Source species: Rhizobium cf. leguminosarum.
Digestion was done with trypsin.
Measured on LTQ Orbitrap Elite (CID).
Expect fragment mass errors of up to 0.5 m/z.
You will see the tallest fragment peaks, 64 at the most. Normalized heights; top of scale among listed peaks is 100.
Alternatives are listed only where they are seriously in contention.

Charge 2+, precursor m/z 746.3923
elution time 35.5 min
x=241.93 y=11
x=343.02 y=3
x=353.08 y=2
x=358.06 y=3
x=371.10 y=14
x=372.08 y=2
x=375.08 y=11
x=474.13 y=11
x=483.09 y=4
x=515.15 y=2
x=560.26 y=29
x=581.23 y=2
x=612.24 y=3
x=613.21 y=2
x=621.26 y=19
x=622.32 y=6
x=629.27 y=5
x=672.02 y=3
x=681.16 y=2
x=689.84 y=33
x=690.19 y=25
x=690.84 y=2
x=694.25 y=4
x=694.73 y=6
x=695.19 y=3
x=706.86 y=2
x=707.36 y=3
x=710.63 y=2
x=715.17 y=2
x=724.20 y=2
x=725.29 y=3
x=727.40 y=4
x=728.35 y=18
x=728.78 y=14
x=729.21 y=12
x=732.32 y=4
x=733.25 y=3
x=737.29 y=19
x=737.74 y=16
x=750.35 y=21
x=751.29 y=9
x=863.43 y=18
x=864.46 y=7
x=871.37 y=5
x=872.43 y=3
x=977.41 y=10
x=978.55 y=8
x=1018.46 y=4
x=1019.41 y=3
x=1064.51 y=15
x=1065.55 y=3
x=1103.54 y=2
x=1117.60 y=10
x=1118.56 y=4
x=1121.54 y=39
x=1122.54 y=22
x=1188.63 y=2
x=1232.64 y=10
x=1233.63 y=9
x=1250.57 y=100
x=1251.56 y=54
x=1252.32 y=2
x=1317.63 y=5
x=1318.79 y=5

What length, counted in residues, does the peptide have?
A total of 13 residues.

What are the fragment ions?
375.08 (y3 +AER); 474.13 (y4 +V); 621.26 (y5 +F); 750.35 (y6 +E); 863.43 (y7 +I); 977.41 (y8 +N); 1064.51 (y9 +S); 1121.54 (y10 +G); 1250.57 (y11 +E); 689.84 (y12(2+) +K); 371.10 (b3 +LKE); 515.15 (b5 +GS); 629.27 (b6 +N); 871.37 (b8 +IE); 1018.46 (b9 +F); 1117.60 (b10 +V); 1188.63 (b11 +A); 1317.63 (b12 +E); 358.06 (y3-17); 732.32 (y6-18); 1103.54 (y10-18); 353.08 (b3-18); 612.24 (b6-17); 725.29 (b7-17); 737.29 (prec-18(2+)); 372.08 (b3 iso1); 622.32 (y5 iso1); 751.29 (y6 iso1); 864.46 (y7 iso1); 872.43 (b8 iso1); 978.55 (y8 iso1); 1019.41 (b9 iso1); 1065.55 (y9 iso1); 1118.56 (b10 iso1); 1122.54 (y10 iso1); 1251.56 (y11 iso1); 1318.79 (b12 iso1)

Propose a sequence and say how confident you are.
LKEGSNIEFVAER (99%)

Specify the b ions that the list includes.
b3, b5, b6, b8, b9, b10, b11 and b12.

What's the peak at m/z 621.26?
m/z: 621.26 | Ion: y5 | Description: the last 5 residues (FVAER), charge 1+